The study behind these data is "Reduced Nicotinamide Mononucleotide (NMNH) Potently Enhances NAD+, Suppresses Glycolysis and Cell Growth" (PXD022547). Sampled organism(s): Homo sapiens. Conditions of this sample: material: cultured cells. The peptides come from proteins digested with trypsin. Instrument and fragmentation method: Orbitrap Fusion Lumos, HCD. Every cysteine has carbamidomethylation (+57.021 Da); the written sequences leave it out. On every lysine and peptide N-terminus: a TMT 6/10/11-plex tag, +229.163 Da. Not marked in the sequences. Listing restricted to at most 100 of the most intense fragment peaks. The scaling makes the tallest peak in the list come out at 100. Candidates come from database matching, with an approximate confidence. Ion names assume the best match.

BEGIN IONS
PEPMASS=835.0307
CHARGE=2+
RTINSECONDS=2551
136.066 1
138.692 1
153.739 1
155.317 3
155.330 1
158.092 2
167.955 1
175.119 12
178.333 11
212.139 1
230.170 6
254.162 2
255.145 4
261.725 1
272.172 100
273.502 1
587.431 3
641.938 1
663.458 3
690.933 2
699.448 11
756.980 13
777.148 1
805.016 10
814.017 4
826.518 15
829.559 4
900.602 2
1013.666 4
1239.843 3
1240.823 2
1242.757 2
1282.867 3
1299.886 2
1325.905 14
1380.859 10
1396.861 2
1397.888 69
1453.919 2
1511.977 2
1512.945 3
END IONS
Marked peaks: 175.119 = y1, 272.172 = y2, 587.431 = b1, 829.559 = b3, 900.602 = b4, 1013.666 = b5, 1282.867 = b7, 641.938 = b7^2+, 1397.888 = b8, 699.448 = b8^2+, 158.092 = y1-NH3, 254.162 = y2-H2O, 255.145 = y2-NH3, 1380.859 = b8-NH3, 690.933 = b8-NH3^2+, 826.518 = precursor-NH3^2+, 230.170 = cleaved tag
Possible sequences: {"KLEALIRDPR": 0.99}
PTMs: only the fixed ones | Monoisotopic mass: 1668.0452 Da | Mass error: +1.0 ppm | Matched intensity: 74% | Bond coverage: 7 of 9 | Protein match: Rho-associated protein kinase 2 (ROCK2, O75116) | Location: 29-38